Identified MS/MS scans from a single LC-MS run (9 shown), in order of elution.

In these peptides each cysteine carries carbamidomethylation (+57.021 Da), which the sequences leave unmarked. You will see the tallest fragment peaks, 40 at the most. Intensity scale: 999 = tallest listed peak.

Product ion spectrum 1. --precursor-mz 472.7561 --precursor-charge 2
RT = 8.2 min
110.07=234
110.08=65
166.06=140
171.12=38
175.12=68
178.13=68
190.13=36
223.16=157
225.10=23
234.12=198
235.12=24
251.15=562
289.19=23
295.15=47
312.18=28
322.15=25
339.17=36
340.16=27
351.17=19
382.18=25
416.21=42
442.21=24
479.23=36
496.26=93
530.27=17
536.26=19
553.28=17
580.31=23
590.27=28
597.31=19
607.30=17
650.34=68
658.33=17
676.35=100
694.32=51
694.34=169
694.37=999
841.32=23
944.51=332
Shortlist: {"LHPTPSHR": "firm, 99%"}
Monoisotopic mass: 943.4988 Da | Precursor error: -1.2 ppm | Bonds covered: 6 of 7 | Order not fixed by the main ion series: P5-S6
Marked peaks:
y1	175.12
y2	312.18
y4	496.26
y5	597.31
y6	694.37
y7²⁺	416.21
b2	251.15
y2-NH3	295.15
y3-NH3	382.18
y4-NH3	479.23
y6-H2O	676.35
y6-NH3²⁺	339.17
a2	223.16
int(HP)	235.12
int(PSH)	322.15
immonium H	110.07

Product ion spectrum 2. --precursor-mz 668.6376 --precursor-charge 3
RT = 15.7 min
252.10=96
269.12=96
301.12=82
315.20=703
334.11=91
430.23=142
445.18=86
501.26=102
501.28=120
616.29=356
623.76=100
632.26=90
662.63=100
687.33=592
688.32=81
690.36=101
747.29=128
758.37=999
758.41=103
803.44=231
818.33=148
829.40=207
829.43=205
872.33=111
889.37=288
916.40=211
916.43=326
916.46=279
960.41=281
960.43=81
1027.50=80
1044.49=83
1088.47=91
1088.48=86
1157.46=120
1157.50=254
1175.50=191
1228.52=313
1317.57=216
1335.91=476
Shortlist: {"LANDAM[Oxidation]DAAAQSAAADADPAK": "firm, 99%"}
Monoisotopic mass: 2002.8902 Da | Precursor error: +0.4 ppm | Bonds covered: 13 of 20 | Order not fixed by the main ion series: L1-M6, P19-K21
Marked peaks:
y3	315.20
y4	430.23
y5	501.26
y6	616.29
y7	687.33
y8	758.37
y9	829.40
y10	916.43
y11	1044.49
b6	632.26
b7	747.29
b8	818.33
b9	889.37
b10	960.41
b11	1088.47
b12	1175.50
b14	1317.57
b9-NH3	872.33
b12-H2O	1157.50
b13-H2O	1228.52
precursor-H2O³⁺	662.63
int(AND)	301.12
int(DAM[Oxidation])	334.11

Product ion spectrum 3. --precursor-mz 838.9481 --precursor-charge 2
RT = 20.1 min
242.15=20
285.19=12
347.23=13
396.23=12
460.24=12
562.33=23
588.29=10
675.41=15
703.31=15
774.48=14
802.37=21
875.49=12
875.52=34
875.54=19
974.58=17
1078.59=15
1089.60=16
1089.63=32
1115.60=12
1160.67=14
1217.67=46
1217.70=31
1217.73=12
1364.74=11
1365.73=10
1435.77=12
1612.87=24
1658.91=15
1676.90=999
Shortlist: {"LGAAM[Oxidation]GADVTVLSQSLK": "firm, 99%"}
Monoisotopic mass: 1675.8815 Da | Precursor error: +0.1 ppm | Bonds covered: 11 of 16 | Order not fixed by the main ion series: L1-A3, S13-Q14, S15-K17
Marked peaks:
y3	347.23
y5	562.33
y6	675.41
y7	774.48
y8	875.52
y9	974.58
y10	1089.63
y11	1160.67
y12	1217.67
y13	1364.74
y14	1435.77
b3	242.15
b7	588.29
b8	703.31
b9	802.37
b12	1115.60
b5-CH4SO	396.23
precursor	1676.90

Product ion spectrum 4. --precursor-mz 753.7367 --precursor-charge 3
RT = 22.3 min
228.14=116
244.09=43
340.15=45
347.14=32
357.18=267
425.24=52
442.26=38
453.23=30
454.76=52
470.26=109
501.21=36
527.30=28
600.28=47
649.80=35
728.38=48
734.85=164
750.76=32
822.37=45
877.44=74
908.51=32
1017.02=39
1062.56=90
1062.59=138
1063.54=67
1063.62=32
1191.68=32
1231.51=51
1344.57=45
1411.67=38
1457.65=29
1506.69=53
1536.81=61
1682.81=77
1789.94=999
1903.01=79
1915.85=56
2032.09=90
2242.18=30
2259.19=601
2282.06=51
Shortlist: {"LNEIPGVSCVKPAGALYAFPR": "good, 90%"}
Monoisotopic mass: 2258.1882 Da | Precursor error: +0.0 ppm | Bonds covered: 5 of 20 | Order not fixed by the main ion series: L1-N2, P5-V7, S8-K11, P12-R21
Marked peaks:
y10	1062.56
y14	1536.81
y17	1789.94
y18	1903.01
y19	2032.09
b2	228.14
b3	357.18
b4	470.26
b3-NH3	340.15
b4-NH3	453.23
precursor	2259.19
int(NE)	244.09
int(VSC)	347.14
int(PGVSC)	501.21
int(PGVSCV)	600.28

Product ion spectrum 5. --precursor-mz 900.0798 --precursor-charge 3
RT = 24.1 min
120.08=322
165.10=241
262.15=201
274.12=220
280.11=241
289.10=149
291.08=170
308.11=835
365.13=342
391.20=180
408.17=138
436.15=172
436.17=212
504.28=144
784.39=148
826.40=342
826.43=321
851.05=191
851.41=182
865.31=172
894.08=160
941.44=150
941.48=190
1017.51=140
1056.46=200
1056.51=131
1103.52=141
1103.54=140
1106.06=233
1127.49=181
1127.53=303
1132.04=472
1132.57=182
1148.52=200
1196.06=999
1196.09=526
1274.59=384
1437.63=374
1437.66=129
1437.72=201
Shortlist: {"FCGAGGDAELLGLYFADDGQHLESR": "firm, 99%"}
Monoisotopic mass: 2697.2129 Da | Precursor error: +1.7 ppm | Bonds covered: 17 of 24 | Order not fixed by the main ion series: G6-D7, A8-E9, L10-G12, G19-H21, S24-R25
Marked peaks:
y2	262.15
y3	391.20
y4	504.28
y7	826.40
y8	941.44
y9	1056.46
y10	1127.49
y11	1274.59
y12	1437.63
y18²⁺	1017.51
y20²⁺	1103.52
y21²⁺	1132.04
y23²⁺	1196.06
y24³⁺	851.05
b2	308.11
b3	365.13
b4	436.17
b9	865.31
b12	1148.52
a2	280.11
a4	408.17
precursor-H2O³⁺	894.08
int(CGA)	289.10
immonium F	120.08

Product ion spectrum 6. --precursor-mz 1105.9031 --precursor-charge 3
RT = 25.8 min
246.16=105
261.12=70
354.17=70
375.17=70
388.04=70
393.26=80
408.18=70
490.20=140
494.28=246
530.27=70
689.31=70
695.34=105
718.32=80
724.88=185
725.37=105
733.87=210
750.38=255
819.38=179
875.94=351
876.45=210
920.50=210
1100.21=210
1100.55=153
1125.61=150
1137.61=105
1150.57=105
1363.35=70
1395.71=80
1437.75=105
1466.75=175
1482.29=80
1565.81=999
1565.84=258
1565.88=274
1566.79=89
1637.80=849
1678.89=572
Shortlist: {"GLPSSPGVTGAAAADTIVLPYNDIDAVQQTFAR": "good, 90%"}
Monoisotopic mass: 3314.6783 Da | Precursor error: +2.8 ppm | Bonds covered: 9 of 32 | Order not fixed by the main ion series: G1-S5, P6-A14, D15-I17, P20-D25, A26-V27, T30-F31, A32-R33
Marked peaks:
y2	246.16
y4	494.28
y6	750.38
y8	920.50
y14	1637.80
y15²⁺	875.94
y28²⁺	1437.75
b14	1137.61
b17	1466.75
b18	1565.81
b19	1678.89
precursor-NH3³⁺	1100.21
int(PYND)	490.20

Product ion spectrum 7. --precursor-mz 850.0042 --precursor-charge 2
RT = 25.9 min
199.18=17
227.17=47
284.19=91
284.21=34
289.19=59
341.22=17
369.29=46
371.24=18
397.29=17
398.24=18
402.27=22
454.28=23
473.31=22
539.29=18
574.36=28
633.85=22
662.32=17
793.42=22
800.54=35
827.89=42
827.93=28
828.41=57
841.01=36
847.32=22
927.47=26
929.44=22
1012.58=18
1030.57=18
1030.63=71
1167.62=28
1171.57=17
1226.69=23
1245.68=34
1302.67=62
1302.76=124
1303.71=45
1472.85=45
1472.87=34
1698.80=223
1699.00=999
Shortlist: {"ILGIGGGTTEILTALAAK": "firm, 99%"}
Monoisotopic mass: 1697.9927 Da | Precursor error: +0.7 ppm | Bonds covered: 11 of 17 | Order not fixed by the main ion series: G6-T8, T9-E10, A16-K18
Marked peaks:
y3	289.19
y4	402.27
y5	473.31
y6	574.36
y8	800.54
y10	1030.63
y13	1245.68
y16	1472.85
b2	227.17
b3	284.19
b4	397.29
b11	1012.58
b13	1226.69
a2	199.18
a4	369.29
precursor-H2O²⁺	841.01
precursor	1699.00
int(LGIG)	341.22

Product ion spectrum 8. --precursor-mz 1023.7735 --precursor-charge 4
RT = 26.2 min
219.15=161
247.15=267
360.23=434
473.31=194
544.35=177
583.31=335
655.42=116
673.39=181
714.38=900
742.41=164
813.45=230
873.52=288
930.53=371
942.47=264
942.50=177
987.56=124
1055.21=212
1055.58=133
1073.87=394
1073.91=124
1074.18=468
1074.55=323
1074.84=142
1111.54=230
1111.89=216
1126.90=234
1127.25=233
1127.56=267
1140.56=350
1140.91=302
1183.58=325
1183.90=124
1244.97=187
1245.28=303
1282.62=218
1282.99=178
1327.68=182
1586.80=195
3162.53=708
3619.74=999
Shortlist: {"VFILAESLGGVESLIEHPSAM[Oxidation]THASTAGSQLEVPDDLVR": "good, 90%"}
Monoisotopic mass: 4091.0521 Da | Precursor error: +3.1 ppm | Bonds covered: 16 of 38 | Order not fixed by the main ion series: V1-F2, V11-I15, E16-A24, S25-A27, G28-Q30, P34-R39
Marked peaks:
y6	714.38
y7	813.45
y8	942.50
y9	1055.58
y12	1327.68
y15	1586.80
y24²⁺	1282.62
y30	3162.53
y31³⁺	1073.87
y32³⁺	1111.54
y33³⁺	1140.56
y34³⁺	1183.58
y35	3619.74
y36³⁺	1244.97
b2	247.15
b3	360.23
b4	473.31
b5	544.35
b6	673.39
b8	873.52
b9	930.53
b10	987.56
b33³⁺	1126.90
y10-H2O²⁺	583.31
b7-H2O	742.41
a2	219.15

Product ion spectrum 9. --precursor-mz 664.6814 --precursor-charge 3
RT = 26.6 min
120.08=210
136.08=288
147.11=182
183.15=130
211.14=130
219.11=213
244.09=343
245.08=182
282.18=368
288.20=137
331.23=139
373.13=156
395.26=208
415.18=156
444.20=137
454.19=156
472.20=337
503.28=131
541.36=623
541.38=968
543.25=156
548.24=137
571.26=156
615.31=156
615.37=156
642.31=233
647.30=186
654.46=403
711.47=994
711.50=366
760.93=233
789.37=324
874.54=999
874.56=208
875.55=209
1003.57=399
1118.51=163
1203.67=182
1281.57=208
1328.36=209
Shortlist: {"GADEVVAFAEEYGLPIAIK": "firm, 99%"}
Monoisotopic mass: 1991.0252 Da | Precursor error: -1.4 ppm | Bonds covered: 12 of 18 | Order not fixed by the main ion series: G1-D3, V6-A7, A9-E10, P15-I16, A17-I18
Marked peaks:
y1	147.11
y3	331.23
y5	541.38
y6	654.46
y7	711.47
y8	874.54
y9	1003.57
y11	1203.67
y14²⁺	760.93
b3	244.09
b4	373.13
b5	472.20
b7	642.31
b8	789.37
b11	1118.51
b12	1281.57
b5-H2O	454.19
int(LP)	211.14
int(AF)	219.11
int(DE)	245.08
immonium Y	136.08

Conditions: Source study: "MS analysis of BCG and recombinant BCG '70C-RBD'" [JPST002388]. The study checks expression of a recombinant fusion protein (MPB70 C-terminal region with the SARS-CoV-2 spike receptor-binding domain) in Mycobacterium bovis BCG. Culture filtrate and cell lysate of parental BCG and recombinant BCG 70C-RBD were separated by SDS-PAGE, and bands near 40 and 60 kDa were analysed by LC-MS/MS. Experimental condition: organism: Mycobacterium bovis BCG; medium: Sauton medium; extract: SDS-PAGE gel band, in-gel trypsin digest. The proteins were cleaved with trypsin. The peptides were measured on TripleTOF 5600.